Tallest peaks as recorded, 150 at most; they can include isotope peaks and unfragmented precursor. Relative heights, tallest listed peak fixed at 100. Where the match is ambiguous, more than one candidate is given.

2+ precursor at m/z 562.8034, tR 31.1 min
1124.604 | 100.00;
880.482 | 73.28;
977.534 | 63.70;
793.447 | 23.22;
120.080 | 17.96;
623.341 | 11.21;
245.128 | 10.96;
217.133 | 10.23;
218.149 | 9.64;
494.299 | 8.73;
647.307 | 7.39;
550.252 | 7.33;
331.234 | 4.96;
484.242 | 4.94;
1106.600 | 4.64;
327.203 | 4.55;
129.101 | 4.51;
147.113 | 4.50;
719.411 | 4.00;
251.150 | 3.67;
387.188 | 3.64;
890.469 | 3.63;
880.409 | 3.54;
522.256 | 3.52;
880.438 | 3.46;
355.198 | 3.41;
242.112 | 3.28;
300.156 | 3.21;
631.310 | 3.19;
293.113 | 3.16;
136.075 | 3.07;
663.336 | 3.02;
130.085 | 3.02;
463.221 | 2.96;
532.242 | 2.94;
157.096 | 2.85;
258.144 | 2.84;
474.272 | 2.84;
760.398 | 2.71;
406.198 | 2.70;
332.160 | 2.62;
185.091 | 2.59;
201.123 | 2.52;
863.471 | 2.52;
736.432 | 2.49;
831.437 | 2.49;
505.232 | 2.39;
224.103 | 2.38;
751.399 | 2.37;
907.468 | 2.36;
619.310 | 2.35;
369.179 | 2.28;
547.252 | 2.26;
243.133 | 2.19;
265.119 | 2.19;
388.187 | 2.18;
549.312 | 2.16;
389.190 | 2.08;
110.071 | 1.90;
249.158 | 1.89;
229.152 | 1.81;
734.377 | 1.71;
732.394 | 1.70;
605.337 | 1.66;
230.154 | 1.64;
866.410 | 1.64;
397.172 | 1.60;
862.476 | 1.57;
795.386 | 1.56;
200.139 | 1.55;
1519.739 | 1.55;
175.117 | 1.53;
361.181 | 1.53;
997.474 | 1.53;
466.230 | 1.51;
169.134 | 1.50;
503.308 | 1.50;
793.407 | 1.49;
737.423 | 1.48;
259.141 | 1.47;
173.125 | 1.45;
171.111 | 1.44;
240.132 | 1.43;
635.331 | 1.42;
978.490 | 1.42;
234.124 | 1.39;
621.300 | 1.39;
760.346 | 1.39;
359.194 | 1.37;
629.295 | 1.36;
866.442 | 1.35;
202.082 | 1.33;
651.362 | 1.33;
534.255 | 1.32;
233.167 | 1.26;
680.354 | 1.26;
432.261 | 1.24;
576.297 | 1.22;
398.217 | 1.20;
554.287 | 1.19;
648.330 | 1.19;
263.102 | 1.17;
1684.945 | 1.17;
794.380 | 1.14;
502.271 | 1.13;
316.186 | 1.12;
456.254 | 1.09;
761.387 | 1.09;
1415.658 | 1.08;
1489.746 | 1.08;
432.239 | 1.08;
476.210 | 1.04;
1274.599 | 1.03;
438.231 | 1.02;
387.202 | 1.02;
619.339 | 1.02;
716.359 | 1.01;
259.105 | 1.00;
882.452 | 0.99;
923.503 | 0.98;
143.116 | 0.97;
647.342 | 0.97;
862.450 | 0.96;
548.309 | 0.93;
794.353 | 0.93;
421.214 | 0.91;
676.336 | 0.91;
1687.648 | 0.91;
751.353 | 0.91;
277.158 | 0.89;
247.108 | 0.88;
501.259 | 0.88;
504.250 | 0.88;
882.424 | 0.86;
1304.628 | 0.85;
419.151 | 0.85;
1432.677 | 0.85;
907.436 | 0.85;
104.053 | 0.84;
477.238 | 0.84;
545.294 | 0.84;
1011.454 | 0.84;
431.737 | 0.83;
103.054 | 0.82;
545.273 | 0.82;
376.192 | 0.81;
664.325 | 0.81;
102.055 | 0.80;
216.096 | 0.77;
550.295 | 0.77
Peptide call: FPSGIEYIAK - firm, 99%
Modifications: none; Elemental formula: C54H81N11O15; Mass error: +0.8 ppm; Share of listed intensity explained: 72%
Ions assigned: 102.055 immonium E, 120.080 immonium F, 129.101 y1-H2O, 130.085 y1-NH3, 136.075 immonium Y, 147.113 y1, 157.096 internal-PS-CO, 185.091 internal-PS, 200.139 y2-H2O, 201.123 y2-NH3, 217.133 a2, 218.149 y2, 224.103 internal-PSG-H2O, 242.112 internal-PSG, 243.133 internal-IE, 245.128 b2, 258.144 internal-SGI, 265.119 internal-EY-CO, 293.113 internal-EY, 300.156 internal-GIE, 331.234 y3, 332.160 b3, 355.198 internal-PSGI, 387.188 internal-SGIE, 388.187 internal-IEY-H2O, 406.198 internal-IEY, 431.737 y8-H2O 2+, 463.221 internal-GIEY, 474.272 a5, 477.238 internal-EYIA, 484.242 internal-PSGIE, 494.299 y4, 502.271 b5, 554.287 precursor-NH3 2+, 605.337 y5-H2O, 623.341 y5, 631.310 b6, 647.307 internal-PSGIEY, 736.432 y6, 793.447 y7, 794.380 b7, 862.476 y8-H2O, 880.482 y8, 907.468 b8, 977.534 y9, 978.490 b9, 1124.604 precursor

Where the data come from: The sample under study is from Schistosoma haematobium. The sample: strain: Egyptian strain. Enzyme used for proteolysis: trypsin. The mass spectrometer used for acquisition was TripleTOF 5600.